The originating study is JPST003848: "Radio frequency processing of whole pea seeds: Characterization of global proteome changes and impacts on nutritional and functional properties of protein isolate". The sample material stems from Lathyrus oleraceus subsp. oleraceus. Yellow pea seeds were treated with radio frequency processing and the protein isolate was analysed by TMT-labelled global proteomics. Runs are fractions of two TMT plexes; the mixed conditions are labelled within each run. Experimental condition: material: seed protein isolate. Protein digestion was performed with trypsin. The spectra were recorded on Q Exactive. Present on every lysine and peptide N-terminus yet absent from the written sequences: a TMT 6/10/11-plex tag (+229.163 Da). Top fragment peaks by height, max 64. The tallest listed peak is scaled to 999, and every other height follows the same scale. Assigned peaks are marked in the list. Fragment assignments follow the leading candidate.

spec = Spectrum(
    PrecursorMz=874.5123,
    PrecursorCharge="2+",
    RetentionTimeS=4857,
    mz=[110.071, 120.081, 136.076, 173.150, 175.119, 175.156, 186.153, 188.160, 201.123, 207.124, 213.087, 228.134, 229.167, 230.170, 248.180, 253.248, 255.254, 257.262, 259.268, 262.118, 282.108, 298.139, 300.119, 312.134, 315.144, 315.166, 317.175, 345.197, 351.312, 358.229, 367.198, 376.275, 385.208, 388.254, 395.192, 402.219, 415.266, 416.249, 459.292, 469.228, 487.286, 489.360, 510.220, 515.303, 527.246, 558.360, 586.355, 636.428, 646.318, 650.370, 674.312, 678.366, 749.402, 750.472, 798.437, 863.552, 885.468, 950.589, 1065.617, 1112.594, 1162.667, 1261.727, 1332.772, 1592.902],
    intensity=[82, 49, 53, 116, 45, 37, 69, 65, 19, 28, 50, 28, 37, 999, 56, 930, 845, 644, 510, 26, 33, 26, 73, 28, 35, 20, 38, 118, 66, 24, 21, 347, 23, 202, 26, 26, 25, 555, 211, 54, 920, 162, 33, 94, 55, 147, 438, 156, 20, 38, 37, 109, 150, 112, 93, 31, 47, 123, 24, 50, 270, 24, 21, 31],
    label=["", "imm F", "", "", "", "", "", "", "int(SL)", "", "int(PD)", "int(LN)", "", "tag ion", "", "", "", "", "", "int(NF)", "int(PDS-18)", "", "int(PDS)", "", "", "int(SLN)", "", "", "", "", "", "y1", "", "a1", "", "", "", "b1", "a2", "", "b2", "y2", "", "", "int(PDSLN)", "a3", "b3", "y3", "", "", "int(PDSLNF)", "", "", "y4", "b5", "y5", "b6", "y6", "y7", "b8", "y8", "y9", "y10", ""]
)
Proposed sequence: WAVPDSLNFLK
Confidence: 99%
PTMs: only the fixed ones; Chemical formula: C78[13C]8H132N16[15N]2O20; Mass error: +1.5 ppm; Explained intensity: 54%; Bonds covered: 10 of 10; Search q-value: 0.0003; Taxon: Pisum sativum; Neutral mass: 1747.010 Da; Order taken from the database: none